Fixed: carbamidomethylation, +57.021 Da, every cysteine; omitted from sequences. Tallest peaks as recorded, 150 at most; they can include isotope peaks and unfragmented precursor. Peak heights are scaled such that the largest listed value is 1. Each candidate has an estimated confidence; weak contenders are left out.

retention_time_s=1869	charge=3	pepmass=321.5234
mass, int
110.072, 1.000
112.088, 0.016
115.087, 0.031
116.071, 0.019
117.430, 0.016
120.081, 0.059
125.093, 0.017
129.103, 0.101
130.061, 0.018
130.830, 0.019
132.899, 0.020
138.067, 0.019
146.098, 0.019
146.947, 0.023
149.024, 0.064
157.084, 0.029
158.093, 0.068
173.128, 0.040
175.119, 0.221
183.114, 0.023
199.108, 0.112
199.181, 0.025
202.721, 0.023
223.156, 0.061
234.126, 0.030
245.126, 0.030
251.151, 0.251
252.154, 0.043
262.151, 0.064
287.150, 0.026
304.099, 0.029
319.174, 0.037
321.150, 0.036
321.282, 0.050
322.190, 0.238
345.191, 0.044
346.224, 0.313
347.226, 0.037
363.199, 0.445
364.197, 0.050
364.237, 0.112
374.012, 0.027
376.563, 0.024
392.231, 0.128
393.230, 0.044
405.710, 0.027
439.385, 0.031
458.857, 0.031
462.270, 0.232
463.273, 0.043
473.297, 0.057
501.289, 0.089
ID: HLLHVTSR (prob. 99%)
Error: +2.7 ppm
Intensity explained: 68%
Observed mass: 961.548 Da
Residues the ladder does not order: H1-L2
Peak assignments:
mz,ion
110.07,imm H
363.20,y3
346.22,b3-H2O
251.15,b2
462.27,y4
175.12,y1
364.24,b3
501.29,b4
158.09,y1-NH3
262.15,y2
223.16,a2
473.30,a4
345.19,y3-H2O
463.27,y4 isotope
252.15,b2 isotope
347.23,b3-H2O isotope
245.13,y2-NH3
112.09,imm R-NH3

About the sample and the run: organism=Homo sapiens. The peptides come from proteins digested with trypsin. Fragmentation used: HCD.